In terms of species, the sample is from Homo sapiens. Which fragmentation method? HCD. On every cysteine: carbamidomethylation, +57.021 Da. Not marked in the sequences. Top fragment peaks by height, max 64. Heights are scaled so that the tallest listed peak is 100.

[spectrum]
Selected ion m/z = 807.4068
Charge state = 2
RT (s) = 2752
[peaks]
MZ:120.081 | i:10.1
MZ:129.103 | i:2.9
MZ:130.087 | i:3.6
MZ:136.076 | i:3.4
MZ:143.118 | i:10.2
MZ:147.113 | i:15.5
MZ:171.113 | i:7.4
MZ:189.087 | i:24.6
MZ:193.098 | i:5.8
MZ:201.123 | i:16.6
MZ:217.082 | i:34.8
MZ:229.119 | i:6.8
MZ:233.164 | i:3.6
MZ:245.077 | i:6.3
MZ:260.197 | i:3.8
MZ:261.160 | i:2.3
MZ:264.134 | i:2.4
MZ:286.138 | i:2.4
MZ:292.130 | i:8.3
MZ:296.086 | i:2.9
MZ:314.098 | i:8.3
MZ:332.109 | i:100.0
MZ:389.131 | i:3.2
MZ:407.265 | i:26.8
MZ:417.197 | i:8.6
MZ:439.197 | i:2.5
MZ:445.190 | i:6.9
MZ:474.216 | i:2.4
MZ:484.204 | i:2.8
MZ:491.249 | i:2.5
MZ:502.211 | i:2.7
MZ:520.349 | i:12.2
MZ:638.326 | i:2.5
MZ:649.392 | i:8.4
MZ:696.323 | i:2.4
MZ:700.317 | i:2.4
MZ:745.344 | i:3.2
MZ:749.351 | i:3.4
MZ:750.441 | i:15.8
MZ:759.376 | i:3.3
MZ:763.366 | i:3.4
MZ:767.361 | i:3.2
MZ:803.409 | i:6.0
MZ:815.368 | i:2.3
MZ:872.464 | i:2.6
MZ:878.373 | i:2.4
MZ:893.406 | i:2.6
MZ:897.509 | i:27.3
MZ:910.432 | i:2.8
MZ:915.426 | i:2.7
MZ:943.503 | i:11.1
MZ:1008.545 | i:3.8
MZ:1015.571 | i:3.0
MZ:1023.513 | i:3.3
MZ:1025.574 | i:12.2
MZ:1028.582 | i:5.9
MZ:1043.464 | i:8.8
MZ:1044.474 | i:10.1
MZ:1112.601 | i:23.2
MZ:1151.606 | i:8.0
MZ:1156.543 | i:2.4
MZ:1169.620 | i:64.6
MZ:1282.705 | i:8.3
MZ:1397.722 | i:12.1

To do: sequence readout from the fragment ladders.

The precursor appears at m/z 807.4068 with charge 2+; its neutral mass is 1612.799 Da.

y-ion series, C-terminus onward, starting at 19.018 (water plus a proton):
y1 147.113: +128.095 = K
y2 260.197: +113.084 = L/I
y3 407.265: +147.068 = F
y4 520.349: +113.084 = L/I
y5 649.392: +129.043 = E
y6 750.441: +101.049 = T
y7 897.509: +147.068 = F
y8 1025.574: +128.065 = Q
y9 1112.601: +87.027 = S
y10 1169.620: +57.019 = G
y11 1282.705: +113.085 = L/I
y12 1397.722: +115.017 = D
Subtract the last y ion from the whole peptide (MH+): 216.08 = a gap, perhaps D + T, or E + S

With a proton (1.007) as the starting point, the b ladder from the N-terminus reads:
b2 217.082: +216.075 = a gap, perhaps D + T, or E + S
b3 332.109: +115.027 = D
b4 445.190: +113.081 = L/I
b5 502.211: +57.021 = G

Putting the steps together: <gap 216.075>DLGSQFTELFLK. This is not a full sequence. Any L could be I.

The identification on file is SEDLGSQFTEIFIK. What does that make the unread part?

216.075: SE, 216.075 by calculation
Its calculated mass is 1612.798 Da, and the precursor gives 1612.799.

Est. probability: 99%
Interpreted peaks: b3 = 332.11, y10 = 1169.62, b2 = 217.08, y7 = 897.51, y3 = 407.27, a2 = 189.09, y9 = 1112.60, internal DL-CO = 201.12, y6 = 750.44, y1 = 147.11, y4 = 520.35, y8 = 1025.57, y12 = 1397.72, internal LG-CO = 143.12, immonium F = 120.08, a4 = 417.20, y5 = 649.39, y11 = 1282.71, b3-H2O = 314.10, y10-H2O = 1151.61, internal LG = 171.11, b4 = 445.19, internal DL = 229.12, internal ED = 245.08, y2 = 260.20, y8-NH3 = 1008.55, y1-NH3 = 130.09, internal IF-CO = 233.16, y1-H2O = 129.10, b5-H2O = 484.20, b5 = 502.21, internal FTEI = 491.25, a5 = 474.22, internal DLG = 286.14, internal IF = 261.16